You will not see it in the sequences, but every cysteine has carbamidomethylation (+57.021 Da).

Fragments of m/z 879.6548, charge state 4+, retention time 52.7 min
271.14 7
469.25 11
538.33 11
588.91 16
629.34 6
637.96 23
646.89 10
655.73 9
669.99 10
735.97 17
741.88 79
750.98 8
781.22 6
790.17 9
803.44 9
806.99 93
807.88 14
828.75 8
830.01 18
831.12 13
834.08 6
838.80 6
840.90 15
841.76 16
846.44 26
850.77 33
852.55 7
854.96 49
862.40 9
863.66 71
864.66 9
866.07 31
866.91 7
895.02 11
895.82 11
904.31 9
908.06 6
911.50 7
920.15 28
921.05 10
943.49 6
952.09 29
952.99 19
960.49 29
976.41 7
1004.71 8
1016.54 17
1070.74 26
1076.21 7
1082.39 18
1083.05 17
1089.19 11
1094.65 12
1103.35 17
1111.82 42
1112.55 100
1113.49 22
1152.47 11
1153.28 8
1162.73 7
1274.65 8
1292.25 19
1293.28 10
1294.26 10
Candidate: AQAPTS[+79.9663]PPCNSTPSSLLLNCSPSLS[+79.9663]PLHPAPR as its M+1 isotope (0.45) or AQAPTS[+79.9663]PPCNSTPSSLLLNCS[+79.9663]PSLSPLHPAPR as its M+1 isotope (0.25) or AQAPTS[+79.9663]PPCNSTPSSLLLNCSPS[+79.9663]LSPLHPAPR as its M+1 isotope (0.10)
From protein: Adrenocortical dysplasia protein (Acd, Q5EE38) | Species: Mus musculus | Measured neutral mass: 3514.590 Da (M+1 peak)
Identified fragments under the best match: b3 (271.14), b5 (469.25), b6-H3PO4 (538.33), y12++ (669.99), y20+++ (741.88), b16-H3PO4++ (790.17), y14++ (806.99), b16-H2O++ (830.01), b16++ (838.80), b17-H3PO4++ (846.44), precursor-H3PO4++++ (854.96), y15++ (863.66), y16++ (920.15), b18++ (952.09), y17++ (976.41), y29+++ (1082.39), b20++ (1089.19), y20++ (1112.55), y21++ (1162.73)

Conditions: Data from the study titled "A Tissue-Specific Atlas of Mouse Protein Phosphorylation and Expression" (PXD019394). This one is from Mus musculus. Digestion of the proteins employed trypsin. The measurements used LTQ Orbitrap as the mass spectrometer and CID for fragmentation. Fragment masses are of low resolution, good to about 0.5 m/z.